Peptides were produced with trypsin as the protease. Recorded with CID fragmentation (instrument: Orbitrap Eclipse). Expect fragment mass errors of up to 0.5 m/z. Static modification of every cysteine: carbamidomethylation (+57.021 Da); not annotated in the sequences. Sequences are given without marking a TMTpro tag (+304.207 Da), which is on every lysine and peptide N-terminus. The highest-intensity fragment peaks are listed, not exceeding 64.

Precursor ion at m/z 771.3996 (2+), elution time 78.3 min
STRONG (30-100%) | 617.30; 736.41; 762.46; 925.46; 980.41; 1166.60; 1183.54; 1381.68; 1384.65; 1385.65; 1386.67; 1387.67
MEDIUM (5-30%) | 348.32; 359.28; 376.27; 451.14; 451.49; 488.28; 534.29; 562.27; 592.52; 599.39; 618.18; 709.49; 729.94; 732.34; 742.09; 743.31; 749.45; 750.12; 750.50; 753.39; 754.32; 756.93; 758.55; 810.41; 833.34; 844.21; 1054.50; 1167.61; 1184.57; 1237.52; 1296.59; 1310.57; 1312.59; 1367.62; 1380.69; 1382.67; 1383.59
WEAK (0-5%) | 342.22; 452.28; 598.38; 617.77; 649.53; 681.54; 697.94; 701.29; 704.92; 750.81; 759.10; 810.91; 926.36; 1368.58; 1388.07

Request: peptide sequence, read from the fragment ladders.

The precursor sits at m/z 771.3996 with charge 2+, so the neutral mass is 1540.785 Da.

y ladder, starting at 19.018 for water plus a proton, read from the C-terminus:
y? 359.28: +340.26 = residues left unassigned
y? 488.28: +129.00 = E
y? 617.30: +129.02 = E
y? 732.34: +115.04 = D
y? 833.34: +101.00 = T
y? 980.41: +147.07 = F
y? 1166.60: +186.19 = W
Taking the last y ion from MH+ leaves 375.19 = A with the terminal +304.21

b-ion ladder, read starting at the N-terminus, from a single proton (1.007):
b1 376.27: +375.26 = A with the terminal +304.21
b2 562.27: +186.00 = W
b3 709.49: +147.22 = F
b4 810.41: +100.92 = T
b5 925.46: +115.05 = D
b6 1054.50: +129.04 = E
b7 1183.54: +129.04 = E
b8 1296.59: +113.05 = L/I
b9 1367.62: +71.03 = A
How far from the last b ion to MH+ minus water? 156.16 = R

Peptide matched to the spectrum: AWFTDEELAR, computed mass 1540.785 Da. The ladders do not distinguish L from I.

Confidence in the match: 0.99
Annotated peaks:
342.22 y3-NH3
348.32 a1
359.28 y3
376.27 b1
488.28 y4
534.29 a2
562.27 b2
599.39 y5-H2O
617.30 y5
709.49 b3
732.34 y6
762.46 precursor-H2O^2
810.41 b4
833.34 y7
925.46 b5
926.36 b5 isotope
980.41 y8
1054.50 b6
1166.60 y9
1167.61 y9 isotope
1183.54 b7
1184.57 b7 isotope
1296.59 b8
1367.62 b9
1368.58 b9 isotope